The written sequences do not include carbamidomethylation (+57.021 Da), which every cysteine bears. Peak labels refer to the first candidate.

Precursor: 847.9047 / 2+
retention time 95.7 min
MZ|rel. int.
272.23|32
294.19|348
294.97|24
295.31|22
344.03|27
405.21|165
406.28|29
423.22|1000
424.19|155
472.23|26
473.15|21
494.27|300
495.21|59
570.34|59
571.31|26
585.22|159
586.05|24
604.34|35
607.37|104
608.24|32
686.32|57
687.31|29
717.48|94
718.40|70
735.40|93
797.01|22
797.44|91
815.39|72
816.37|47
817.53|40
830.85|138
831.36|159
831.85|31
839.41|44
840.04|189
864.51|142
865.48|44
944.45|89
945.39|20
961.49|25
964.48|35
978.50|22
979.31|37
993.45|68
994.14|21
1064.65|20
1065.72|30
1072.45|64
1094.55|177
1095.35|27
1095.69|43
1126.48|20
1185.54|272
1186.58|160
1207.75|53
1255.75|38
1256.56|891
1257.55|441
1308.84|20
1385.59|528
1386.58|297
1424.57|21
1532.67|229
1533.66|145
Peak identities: y2 = 272.23, y5 = 570.34, y6 = 717.48, y9 = 1064.65, b10 = 978.50, b10-NH3 = 961.49, y5 13C = 571.31
Ranking:
1. GGDSANETFVFANLPR	0.70
Measured neutral mass: 1693.795 Da

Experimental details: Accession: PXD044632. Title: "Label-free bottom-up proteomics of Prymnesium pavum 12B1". The sample is from Prymnesium parvum. Digest: trypsin. Acquisition: CID on Orbitrap Fusion. Fragment tolerance: 0.5 m/z.